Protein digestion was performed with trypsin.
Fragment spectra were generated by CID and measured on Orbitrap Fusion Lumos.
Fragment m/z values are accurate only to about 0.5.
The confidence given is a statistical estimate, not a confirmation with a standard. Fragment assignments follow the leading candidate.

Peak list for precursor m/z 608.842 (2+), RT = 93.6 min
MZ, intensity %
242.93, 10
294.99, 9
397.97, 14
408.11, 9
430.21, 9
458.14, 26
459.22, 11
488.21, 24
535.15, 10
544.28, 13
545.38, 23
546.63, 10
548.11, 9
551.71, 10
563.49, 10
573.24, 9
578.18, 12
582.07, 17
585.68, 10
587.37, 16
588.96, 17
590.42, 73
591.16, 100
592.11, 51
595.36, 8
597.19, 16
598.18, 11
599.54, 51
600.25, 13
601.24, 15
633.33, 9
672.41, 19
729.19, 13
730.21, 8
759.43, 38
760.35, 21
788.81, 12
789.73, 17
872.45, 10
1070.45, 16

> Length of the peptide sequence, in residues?
Peptide length = 11 residues.

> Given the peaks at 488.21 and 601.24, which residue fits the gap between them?
The separation is 113.03, consistent with leucine or isoleucine (L/I) at residue mass 113.08.

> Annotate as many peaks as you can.
488.21 y4, 601.24 y5 +I, 672.41 y6 +A, 759.43 y7 +S, 872.45 y8 +L, 544.28 y10 2+ +SQ, 458.14 b4, 545.38 b5 +S, 729.19 b7 +AI, 1070.45 b10 +DLL, 430.21 a4, 599.54 p-H2O 2+, 459.22 b4 isotope, 730.21 b7 isotope, 760.35 y7 isotope

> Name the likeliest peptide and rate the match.
[Acetyl]-SSQLSAIDLLK
Confidence in the match: confident

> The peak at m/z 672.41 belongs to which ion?
The peak at m/z 672.41 comes from y6, that is, the last 6 residues (AIDLLK), charge 1+.

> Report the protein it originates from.
NADH dehydrogenase [ubiquinone] 1 subunit C2 (PMACD_LOCUS6880, A0A821S0N9, Pieris macdunnoughi), residues 2 to 12.

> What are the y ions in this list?
y4, y5, y6, y7, y8 and y10.

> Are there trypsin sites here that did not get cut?
No.